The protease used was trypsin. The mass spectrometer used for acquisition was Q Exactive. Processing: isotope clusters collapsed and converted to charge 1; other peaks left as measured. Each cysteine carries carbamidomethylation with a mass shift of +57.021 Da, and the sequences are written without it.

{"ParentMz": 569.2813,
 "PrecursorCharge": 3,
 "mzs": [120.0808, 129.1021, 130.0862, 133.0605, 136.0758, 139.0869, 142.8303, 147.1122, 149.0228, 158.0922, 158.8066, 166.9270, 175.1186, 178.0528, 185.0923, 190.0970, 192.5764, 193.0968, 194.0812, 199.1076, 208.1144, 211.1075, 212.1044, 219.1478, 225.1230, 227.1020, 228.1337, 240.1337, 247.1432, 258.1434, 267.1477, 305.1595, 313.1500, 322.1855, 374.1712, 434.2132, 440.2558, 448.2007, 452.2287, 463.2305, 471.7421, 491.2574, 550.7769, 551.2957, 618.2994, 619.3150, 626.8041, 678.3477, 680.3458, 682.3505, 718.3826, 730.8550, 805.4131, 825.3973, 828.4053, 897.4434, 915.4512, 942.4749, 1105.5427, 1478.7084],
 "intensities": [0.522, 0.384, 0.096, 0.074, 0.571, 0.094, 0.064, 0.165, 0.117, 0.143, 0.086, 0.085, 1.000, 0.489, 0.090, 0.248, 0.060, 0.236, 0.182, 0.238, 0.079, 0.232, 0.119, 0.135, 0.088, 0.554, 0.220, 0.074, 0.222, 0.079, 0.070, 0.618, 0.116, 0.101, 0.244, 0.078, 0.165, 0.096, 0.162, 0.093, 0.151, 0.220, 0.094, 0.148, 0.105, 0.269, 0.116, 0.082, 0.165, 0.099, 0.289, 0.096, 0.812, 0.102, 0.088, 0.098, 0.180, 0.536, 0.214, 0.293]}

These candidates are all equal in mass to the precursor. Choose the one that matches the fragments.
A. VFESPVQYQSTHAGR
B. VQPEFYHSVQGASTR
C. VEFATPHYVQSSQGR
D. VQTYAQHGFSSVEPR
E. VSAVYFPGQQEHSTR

Option: B; peptide: VQPEFYHSVQGASTR. b and y ion matches: 2 for A, 11 for B, 1 for C, 4 for D and 2 for E.

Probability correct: 99%
Peak identities: 175.1186 y1+, 805.4131 y8+, 136.0758 Imm-Y, 227.1020 int. PE, 942.4749 y9+, 120.0808 Imm-F, 1478.7084 y13+, 718.3826 y7+, 619.3150 y6+, 374.1712 int. PEF, 199.1076 int. PE-CO, 211.1075 b2-NH3+, 491.2574 y5+, 228.1337 b2+, 1105.5427 y10+, 471.7421 y9++, 158.0922 y1-NH3+, 626.8041 y11++, 618.2994 y11-NH3++, 730.8550 y13-H2O++, 448.2007 int. FYH, 463.2305 y9-NH3++